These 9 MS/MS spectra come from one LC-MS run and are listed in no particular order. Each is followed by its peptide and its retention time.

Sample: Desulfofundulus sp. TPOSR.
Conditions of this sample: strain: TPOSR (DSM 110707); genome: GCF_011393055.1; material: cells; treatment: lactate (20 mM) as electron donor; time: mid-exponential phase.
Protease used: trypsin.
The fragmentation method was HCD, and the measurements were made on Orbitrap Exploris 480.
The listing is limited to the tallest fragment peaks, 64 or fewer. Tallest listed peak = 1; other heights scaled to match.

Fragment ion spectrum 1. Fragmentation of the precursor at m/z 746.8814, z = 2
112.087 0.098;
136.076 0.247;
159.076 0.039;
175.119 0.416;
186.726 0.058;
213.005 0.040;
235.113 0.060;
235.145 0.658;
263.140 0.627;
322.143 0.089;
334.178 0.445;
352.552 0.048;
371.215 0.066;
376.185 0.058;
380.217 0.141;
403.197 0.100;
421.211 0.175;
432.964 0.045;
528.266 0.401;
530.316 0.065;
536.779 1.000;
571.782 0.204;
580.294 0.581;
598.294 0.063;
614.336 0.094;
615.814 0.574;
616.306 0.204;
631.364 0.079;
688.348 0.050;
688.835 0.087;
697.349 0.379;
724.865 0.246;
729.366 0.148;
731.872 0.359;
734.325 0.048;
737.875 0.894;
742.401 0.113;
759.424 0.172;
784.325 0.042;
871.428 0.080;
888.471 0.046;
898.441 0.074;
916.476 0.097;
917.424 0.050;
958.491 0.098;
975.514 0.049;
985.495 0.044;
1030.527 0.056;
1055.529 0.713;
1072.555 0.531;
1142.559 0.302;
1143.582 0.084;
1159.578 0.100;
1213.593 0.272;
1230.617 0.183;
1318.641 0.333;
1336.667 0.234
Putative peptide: VYASPSEQTAAGRR (99%)
Fragment assignments: immonium R-NH3 (112.087), immonium Y (136.076), int AS (159.076), y1 (175.119), a2 (235.145), b2 (263.140), int YAS (322.143), b3 (334.178), y3-NH3 (371.215), y7(2+) (380.217), b4-H2O (403.197), b4 (421.211), y10-NH3(2+) (528.266), y5 (530.316), y10(2+) (536.779), y11-NH3(2+) (571.782), y11(2+) (580.294), y6-NH3 (614.336), y12(2+) (615.814), y6 (631.364), y13-H2O(2+) (688.348), y13-NH3(2+) (688.835), y13(2+) (697.349), b7 (734.325), parent-H2O(2+) (737.875), y7-NH3 (742.401), y7 (759.424), y8-NH3 (871.428), y8 (888.471), y9 (975.514), y10-NH3 (1055.529), y10 (1072.555), y11-NH3 (1142.559), y11 (1159.578), y12-NH3 (1213.593), y12 (1230.617), b13 (1318.641)
RT (min): 9.9

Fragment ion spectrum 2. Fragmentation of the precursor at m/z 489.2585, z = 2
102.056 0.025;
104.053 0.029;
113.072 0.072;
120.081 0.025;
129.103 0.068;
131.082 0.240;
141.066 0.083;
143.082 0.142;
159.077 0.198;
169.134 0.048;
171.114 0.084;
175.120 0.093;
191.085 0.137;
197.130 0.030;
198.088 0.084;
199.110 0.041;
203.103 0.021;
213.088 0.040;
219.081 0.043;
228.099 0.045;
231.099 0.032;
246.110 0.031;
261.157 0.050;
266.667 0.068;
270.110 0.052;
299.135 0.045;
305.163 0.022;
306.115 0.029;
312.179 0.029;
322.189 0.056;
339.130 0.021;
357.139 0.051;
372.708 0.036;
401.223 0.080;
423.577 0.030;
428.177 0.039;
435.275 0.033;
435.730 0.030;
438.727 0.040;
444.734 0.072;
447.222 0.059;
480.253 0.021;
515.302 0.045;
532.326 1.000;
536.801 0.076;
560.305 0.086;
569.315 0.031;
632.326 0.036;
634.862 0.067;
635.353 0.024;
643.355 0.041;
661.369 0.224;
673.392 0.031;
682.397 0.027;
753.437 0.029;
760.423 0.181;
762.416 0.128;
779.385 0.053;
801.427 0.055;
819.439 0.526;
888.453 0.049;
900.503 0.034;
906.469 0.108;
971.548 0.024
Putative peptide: ASGTEPLFR (99%)
Fragment assignments: immonium E (102.056), immonium F (120.081), a2 (131.082), b2-H2O (141.066), b2 (159.077), y1 (175.120), b3-H2O (198.088), int TE-CO (203.103), int TE-H2O (213.088), int SGT-H2O (228.099), int TE (231.099), int SGT (246.110), y4(2+) (266.667), b4-H2O (299.135), y2-NH3 (305.163), y2 (322.189), y6-H2O(2+) (372.708), b5-H2O (428.177), y3 (435.275), y8-H2O(2+) (444.734), parent-H2O(2+) (480.253), y4-NH3 (515.302), y4 (532.326), y5-H2O (643.355), y5 (661.369), y6 (762.416), y7-H2O (801.427), y7 (819.439), y8-H2O (888.453), y8 (906.469)
Likely also present: SMSLLADNK (2+), giving b2 (219.081), y2 (261.157), b3 (306.115), y4 (447.222), y5 (560.305), y6 (673.392), y7 (760.423)
RT (min): 19.7

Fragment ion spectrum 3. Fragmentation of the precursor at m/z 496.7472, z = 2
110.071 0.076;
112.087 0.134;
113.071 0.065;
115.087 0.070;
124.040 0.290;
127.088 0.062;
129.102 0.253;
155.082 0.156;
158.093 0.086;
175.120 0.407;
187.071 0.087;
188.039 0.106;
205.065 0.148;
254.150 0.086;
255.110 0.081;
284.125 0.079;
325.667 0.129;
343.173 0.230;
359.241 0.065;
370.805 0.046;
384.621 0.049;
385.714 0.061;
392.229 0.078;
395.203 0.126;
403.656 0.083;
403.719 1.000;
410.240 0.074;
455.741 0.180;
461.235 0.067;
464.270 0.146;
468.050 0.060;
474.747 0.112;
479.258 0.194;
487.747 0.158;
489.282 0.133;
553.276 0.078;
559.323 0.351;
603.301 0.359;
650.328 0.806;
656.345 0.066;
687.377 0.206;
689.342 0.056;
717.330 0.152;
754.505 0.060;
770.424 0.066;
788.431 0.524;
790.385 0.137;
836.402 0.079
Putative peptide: GM(+15.99)TQAELAR (99%)
Fragment assignments: immonium R-NH3 (112.087), y1-NH3 (158.093), y1 (175.120), b2 (205.065), y3 (359.241), y7-H2O(2+) (385.714), parent-H2O(2+) (487.747), y5 (559.323), y6 (687.377), y7-H2O (770.424), y7 (788.431)
RT (min): 9.5

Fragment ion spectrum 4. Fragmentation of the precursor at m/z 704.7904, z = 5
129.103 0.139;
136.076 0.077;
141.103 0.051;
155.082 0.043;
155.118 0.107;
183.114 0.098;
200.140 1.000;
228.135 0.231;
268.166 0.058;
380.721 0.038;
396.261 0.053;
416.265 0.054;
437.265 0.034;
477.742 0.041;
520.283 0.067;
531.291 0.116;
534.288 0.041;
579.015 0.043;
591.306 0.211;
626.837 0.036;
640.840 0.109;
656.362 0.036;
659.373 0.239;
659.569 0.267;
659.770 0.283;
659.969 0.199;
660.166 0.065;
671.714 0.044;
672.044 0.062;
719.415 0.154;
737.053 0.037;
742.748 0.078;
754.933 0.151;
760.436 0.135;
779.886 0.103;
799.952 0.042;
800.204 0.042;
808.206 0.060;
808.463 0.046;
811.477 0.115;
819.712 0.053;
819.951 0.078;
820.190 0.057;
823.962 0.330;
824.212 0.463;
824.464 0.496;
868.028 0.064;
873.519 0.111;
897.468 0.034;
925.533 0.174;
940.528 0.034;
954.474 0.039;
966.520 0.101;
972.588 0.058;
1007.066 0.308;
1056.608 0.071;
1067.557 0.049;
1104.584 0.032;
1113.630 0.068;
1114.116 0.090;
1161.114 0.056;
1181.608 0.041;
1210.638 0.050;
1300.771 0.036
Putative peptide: NIPGIKPMSADGLNVYDLLAHNTLVITKDAVAR (99%)
Fragment assignments: immonium Y (136.076), int PG (155.082), a2 (200.140), b2 (228.135), int IPG (268.166), y7(2+) (380.721), int PGIK (396.261), y4 (416.265), y8(2+) (437.265), y5 (531.291), y16(3+) (579.015), b12(2+) (591.306), y18(3+) (671.714), y18(3+)+i (672.044), y13(2+) (719.415), y20(3+) (742.748), y14(2+) (754.933), y7 (760.436), y15(2+) (811.477), y16(2+) (868.028), y8 (873.519), y17(2+) (925.533), y27(3+) (966.520), y9 (972.588), y18(2+) (1007.066), y19(2+) (1056.608), y20(2+) (1113.630), b12 (1181.608), y12 (1300.771)
RT (min): 42.6

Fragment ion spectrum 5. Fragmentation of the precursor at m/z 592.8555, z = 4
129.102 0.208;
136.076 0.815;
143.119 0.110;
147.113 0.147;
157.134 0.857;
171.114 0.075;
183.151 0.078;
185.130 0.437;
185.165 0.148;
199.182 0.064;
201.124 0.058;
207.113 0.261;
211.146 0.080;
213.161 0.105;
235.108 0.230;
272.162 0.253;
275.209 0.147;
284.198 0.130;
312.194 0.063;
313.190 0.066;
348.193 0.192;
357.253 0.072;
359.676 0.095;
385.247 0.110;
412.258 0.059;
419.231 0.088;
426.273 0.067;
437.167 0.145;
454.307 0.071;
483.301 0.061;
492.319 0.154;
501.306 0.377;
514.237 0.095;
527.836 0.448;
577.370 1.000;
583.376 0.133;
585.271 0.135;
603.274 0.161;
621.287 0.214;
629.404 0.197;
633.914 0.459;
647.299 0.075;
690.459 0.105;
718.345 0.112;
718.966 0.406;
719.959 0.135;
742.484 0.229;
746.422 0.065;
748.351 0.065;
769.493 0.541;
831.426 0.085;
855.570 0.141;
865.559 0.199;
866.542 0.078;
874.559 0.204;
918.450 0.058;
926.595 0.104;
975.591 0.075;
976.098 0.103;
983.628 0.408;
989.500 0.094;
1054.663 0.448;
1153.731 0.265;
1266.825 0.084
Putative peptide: ALYASDPLTGLIVAGALIKPEKK (99%)
Fragment assignments: y1-H2O (129.102), immonium Y (136.076), int GL-CO (143.119), y1 (147.113), a2 (157.134), int GL (171.114), int PL-CO (183.151), b2 (185.130), int IV-CO (185.165), int YA-CO (207.113), int PL (211.146), int IV (213.161), int YA (235.108), int LTG (272.162), y2 (275.209), int GLI (284.198), int PLT (312.194), int AGAL (313.190), b3 (348.193), y11(3+) (385.247), b4 (419.231), int YASD (437.167), y4-H2O (483.301), y9(2+) (492.319), y4 (501.306), y10(2+) (527.836), y11(2+) (577.370), y17(3+) (583.376), b6-H2O (603.274), b6 (621.287), y5 (629.404), y12(2+) (633.914), y13(2+) (690.459), b7 (718.345), y14(2+) (718.966), y6 (742.484), y15(2+) (769.493), b8 (831.426), y7 (855.570), y17-H2O(2+) (865.559), y17(2+) (874.559), y8 (926.595), y19(2+) (975.591), y19(2+)+i (976.098), y9 (983.628), b10 (989.500), y10 (1054.663), y11 (1153.731), y12 (1266.825)
RT (min): 40.9

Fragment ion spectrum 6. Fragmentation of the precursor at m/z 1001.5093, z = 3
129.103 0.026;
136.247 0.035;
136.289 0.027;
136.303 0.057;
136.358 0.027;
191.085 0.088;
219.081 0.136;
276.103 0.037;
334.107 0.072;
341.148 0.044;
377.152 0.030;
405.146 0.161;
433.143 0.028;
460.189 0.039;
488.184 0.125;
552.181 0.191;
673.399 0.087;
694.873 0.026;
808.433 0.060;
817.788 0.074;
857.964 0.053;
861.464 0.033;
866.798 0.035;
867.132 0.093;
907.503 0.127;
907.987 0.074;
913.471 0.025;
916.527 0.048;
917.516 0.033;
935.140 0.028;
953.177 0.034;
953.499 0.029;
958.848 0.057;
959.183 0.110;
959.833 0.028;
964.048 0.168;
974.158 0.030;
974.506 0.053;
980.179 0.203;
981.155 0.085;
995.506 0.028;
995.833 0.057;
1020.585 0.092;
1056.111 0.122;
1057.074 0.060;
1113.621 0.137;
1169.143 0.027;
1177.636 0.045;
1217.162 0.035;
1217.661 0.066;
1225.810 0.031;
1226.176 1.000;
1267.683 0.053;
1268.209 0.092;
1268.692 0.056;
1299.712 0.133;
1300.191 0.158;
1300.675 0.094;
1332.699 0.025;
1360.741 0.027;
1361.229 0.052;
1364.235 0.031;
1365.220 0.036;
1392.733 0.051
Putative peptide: M(+15.99)AGEM(+15.99)PQDAIIVVNLSGRGDKDVQTVAR (99%)
Fragment assignments: a2 (191.085), b2 (219.081), b3 (276.103), int GEM(+15.99) (334.107), b4-CH4SO (341.148), a4 (377.152), b4 (405.146), b5-CH4SO (488.184), b5 (552.181), y6 (673.399), y13(2+) (694.873), y15(2+) (808.433), y16(2+) (857.964), y17(2+) (907.503), y8 (916.527), y18(2+) (964.048), parent-CH4SO(3+) (980.179), parent-H2O(3+) (995.506), parent-NH3(3+) (995.833), y19(2+) (1020.585), y20(2+) (1056.111), y21(2+) (1113.621), y22-NH3(2+) (1169.143), y22(2+) (1177.636), y23-H2O(2+) (1217.162), y23-NH3(2+) (1217.661), y23(2+) (1226.176), y24(2+) (1299.712), y25(2+) (1364.235), y26(2+) (1392.733)
RT (min): 27.0

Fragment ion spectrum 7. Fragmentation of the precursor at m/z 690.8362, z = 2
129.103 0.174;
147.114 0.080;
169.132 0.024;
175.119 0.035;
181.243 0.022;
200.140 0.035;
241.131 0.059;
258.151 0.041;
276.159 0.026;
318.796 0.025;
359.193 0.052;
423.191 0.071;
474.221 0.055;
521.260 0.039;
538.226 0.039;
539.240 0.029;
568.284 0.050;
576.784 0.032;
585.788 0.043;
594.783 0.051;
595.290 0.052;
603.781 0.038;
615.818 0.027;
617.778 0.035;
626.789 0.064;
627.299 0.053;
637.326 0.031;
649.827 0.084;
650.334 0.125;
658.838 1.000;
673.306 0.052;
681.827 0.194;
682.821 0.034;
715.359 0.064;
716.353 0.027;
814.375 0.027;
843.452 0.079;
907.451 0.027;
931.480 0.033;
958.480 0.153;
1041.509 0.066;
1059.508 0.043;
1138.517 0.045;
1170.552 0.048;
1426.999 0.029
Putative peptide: TRFYFKDM(+15.99)EK (99%)
Fragment assignments: y1-H2O (129.103), y1 (147.114), b2-NH3 (241.131), b2 (258.151), y2 (276.159), y3-CH4SO (359.193), y3 (423.191), y4-CH4SO (474.221), y4 (538.226), b4 (568.284), b9(2+) (617.778), parent-CH4SO(2+) (658.838), parent-H2O(2+) (681.827), b5 (715.359), b6 (843.452), b7 (958.480), b9-CH4SO (1170.552)
RT (min): 14.3

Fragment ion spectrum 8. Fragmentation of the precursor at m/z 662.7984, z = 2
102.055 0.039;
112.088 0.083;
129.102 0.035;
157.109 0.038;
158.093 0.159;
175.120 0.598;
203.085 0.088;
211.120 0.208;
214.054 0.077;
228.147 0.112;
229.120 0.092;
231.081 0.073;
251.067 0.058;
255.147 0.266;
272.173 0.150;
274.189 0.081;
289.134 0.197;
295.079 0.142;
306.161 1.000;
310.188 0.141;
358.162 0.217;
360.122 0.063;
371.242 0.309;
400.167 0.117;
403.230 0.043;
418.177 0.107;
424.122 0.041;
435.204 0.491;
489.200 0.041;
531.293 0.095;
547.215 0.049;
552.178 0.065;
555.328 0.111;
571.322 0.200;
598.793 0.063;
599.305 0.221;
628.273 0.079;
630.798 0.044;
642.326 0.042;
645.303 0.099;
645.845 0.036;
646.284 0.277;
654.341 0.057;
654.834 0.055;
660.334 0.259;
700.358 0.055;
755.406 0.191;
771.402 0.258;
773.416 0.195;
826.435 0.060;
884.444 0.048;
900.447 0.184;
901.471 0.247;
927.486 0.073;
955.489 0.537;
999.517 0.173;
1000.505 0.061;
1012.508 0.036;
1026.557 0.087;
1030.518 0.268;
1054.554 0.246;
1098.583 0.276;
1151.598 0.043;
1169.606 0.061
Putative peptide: M(+15.99)M(+15.99)EQIEQEVR (99%)
Fragment assignments: immonium E (102.055), immonium R-NH3 (112.088), y1-H2O (157.109), y1-NH3 (158.093), y1 (175.120), b2-CH4SO (231.081), y2 (274.189), b2 (295.079), b3-CH4SO (360.122), y3 (403.230), b3 (424.122), y4 (531.293), b4 (552.178), parent-CH4SO(2+) (630.798), y5-H2O (642.326), y5 (660.334), y6-H2O (755.406), y6 (773.416), y7-NH3 (884.444), y7 (901.471), y8-H2O (1012.508), y8 (1030.518)
Likely also present: ARVVEAEAEVPR (2+), giving b2 (228.147), y2 (272.173), y3 (371.242), b5 (555.328), y5 (571.322), y7 (771.402), y8 (900.447), b9 (955.489), y9 (999.517), b10 (1054.554), y10 (1098.583)
RT (min): 14.1

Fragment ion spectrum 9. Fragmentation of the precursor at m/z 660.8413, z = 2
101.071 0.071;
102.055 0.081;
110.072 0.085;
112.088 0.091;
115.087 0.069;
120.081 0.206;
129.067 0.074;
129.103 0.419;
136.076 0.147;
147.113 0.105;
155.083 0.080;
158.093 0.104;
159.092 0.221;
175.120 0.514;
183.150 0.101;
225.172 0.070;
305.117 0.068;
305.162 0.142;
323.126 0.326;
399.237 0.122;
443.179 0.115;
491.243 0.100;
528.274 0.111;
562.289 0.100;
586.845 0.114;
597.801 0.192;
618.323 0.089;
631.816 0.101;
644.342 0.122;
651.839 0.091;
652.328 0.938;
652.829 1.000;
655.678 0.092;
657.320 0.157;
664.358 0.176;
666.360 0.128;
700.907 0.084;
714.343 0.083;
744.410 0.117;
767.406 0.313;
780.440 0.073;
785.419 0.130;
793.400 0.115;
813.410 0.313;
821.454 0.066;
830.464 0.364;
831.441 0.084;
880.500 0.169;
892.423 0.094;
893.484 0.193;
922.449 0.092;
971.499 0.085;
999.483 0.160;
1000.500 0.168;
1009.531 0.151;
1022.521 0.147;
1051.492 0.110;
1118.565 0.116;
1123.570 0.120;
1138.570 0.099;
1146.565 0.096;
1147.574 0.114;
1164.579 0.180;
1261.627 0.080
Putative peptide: RIEEEGVWFR (99%)
Fragment assignments: immonium E (102.055), immonium R-NH3 (112.088), immonium F (120.081), y1-NH3 (158.093), immonium W (159.092), y1 (175.120), y2-NH3 (305.162), b3 (399.237), y3-NH3 (491.243), b4 (528.274), parent-H2O(2+) (651.839), parent-NH3(2+) (652.328), parent-NH3(2+)+i (652.829), b5 (657.320), y5 (664.358), b6 (714.343), a7 (785.419), y6 (793.400), b7 (813.410), y7 (922.449), a8 (971.499), b8 (999.483), y8 (1051.492), a9 (1118.565), b9 (1146.565), b9+i (1147.574), y9 (1164.579)
RT (min): 25.7